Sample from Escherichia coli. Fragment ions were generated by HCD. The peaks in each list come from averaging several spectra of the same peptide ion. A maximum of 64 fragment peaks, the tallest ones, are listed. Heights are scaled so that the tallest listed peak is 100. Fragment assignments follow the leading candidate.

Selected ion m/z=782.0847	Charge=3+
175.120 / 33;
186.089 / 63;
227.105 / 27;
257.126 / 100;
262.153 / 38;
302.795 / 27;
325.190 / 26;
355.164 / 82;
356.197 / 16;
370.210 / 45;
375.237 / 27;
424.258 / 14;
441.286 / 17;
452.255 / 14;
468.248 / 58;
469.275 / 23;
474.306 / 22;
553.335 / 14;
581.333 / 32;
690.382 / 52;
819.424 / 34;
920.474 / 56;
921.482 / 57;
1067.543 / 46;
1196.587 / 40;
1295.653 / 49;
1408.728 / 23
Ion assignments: 175.120 is y1 +R, 262.153 is y2 +S, 375.237 is y3 +I, 474.306 is y4 +V, 690.382 is y6 +SE, 819.424 is y7 +E, 920.474 is y8 +T, 1067.543 is y9 +F, 1196.587 is y10 +E, 1295.653 is y11 +V, 1408.728 is y12 +I, 186.089 is b2 +AN, 257.126 is b3 +A, 370.210 is b4 +L, 469.275 is b5 +V, 452.255 is b5-NH3, 441.286 is a5, 227.105 is internal PE, 355.164 is internal PEQ, 468.248 is internal PEQI, 581.333 is internal PEQII, 921.482 is y8 iso1
Rank 1: ANALVPEQIIVEFTESEVISR
P(correct): 99%
Competing matches: -
Formula: C104H170N26O35; Theoretical neutral mass: 2343.2322 Da; Backbone bonds with an ion: 15 of 20; Protein: Blue light- and temperature-regulated antirepressor BluF (bluF, P75990); Residues: 264-284